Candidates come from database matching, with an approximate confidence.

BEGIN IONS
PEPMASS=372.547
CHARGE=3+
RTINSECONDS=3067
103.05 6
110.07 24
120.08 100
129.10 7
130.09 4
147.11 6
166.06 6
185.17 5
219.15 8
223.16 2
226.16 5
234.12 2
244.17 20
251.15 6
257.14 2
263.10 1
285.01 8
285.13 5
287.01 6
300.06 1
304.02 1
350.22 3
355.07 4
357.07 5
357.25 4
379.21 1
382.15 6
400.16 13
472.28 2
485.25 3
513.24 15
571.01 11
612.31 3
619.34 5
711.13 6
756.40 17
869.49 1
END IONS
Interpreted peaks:
mz,ion
147.11,y1
244.17,y2
357.25,y3
472.28,y4
619.34,y5
756.40,y6
869.49,y7
129.10,y1-H2O
130.09,y1-NH3
226.16,y2-H2O
219.15,a2
223.16,IH-CO internal
251.15,IH internal
257.14,HF-CO internal
263.10,FD internal
285.13,HF internal
350.22,VIH internal
400.16,HFD internal
513.24,IHFD internal
110.07,imm(H)
120.08,imm(F)
Candidates, best first:
1. FVIHFDLPK (99%)
Mods: none
Calculated monoisotopic mass: 1114.6175 Da
Matched intensity: 77%
Backbone bonds with an ion: 7 of 8
Protein: DNA helicase RecQ (recQ, S6A2D8)
Measured neutral mass: 1114.619 Da

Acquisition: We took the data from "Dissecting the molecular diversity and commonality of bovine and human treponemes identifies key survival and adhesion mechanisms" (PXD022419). The sample: organism: Treponema pedis; material: cell pellet. The digest was prepared with trypsin. Recorded on Q Exactive.